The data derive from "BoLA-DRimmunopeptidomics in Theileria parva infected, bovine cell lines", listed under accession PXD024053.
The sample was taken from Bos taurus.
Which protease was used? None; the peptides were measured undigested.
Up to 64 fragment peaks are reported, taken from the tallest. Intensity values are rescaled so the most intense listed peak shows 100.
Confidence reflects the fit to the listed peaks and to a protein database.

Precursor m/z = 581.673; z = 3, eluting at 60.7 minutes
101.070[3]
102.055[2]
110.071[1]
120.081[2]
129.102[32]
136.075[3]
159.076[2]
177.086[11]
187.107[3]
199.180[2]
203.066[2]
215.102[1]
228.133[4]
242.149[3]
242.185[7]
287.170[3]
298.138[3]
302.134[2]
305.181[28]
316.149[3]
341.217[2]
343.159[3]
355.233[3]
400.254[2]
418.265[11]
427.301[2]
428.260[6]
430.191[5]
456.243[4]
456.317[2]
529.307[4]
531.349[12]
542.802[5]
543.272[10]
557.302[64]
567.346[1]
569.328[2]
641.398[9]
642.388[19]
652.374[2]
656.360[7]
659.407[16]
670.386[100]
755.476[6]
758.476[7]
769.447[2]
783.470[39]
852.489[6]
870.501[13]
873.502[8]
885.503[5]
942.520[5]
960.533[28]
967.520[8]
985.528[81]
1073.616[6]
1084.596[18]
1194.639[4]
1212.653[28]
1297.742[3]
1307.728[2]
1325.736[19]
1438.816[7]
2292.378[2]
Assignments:
Q immonium: 101.070
E immonium: 102.055
y2-18: 159.076
y2: 177.086
int(DV-28): 187.107
int(SD): 203.066
int(DV): 215.102
int(VQ): 228.133
int(QL): 242.149
int(IK): 242.185
y3-18: 287.170
int(LSD-18): 298.138
int(SDV): 302.134
y3: 305.181
int(LSD): 316.149
int(VQL): 341.217
int(DVQ): 343.159
int(QLI): 355.233
y4-18: 400.254
y4: 418.265
b4: 428.260
int(SDVQ): 430.191
int(DVQL): 456.243
int(LIKT): 456.317
a5: 529.307
y5: 531.349
b10^2+: 542.802
b5: 557.302
y6-18: 641.398
a6: 642.388
b6-18: 652.374
y6: 659.407
b6: 670.386
a7: 755.476
y7: 758.476
b7: 783.470
b8-18: 852.489
b8: 870.501
y8: 873.502
y9-18: 942.520
y9: 960.533
b9-18: 967.520
b9: 985.528
y10: 1073.616
b10: 1084.596
b11-18: 1194.639
b11: 1212.653
y12-18: 1297.742
b12-18: 1307.728
b12: 1325.736
b13: 1438.816
Proposed peptide: RGTIEILSDVQLIKTG
Reliability: 0.99
PTMs: none; Formula: C76H135N21O25; Calculated monoisotopic mass: 1741.9938 Da; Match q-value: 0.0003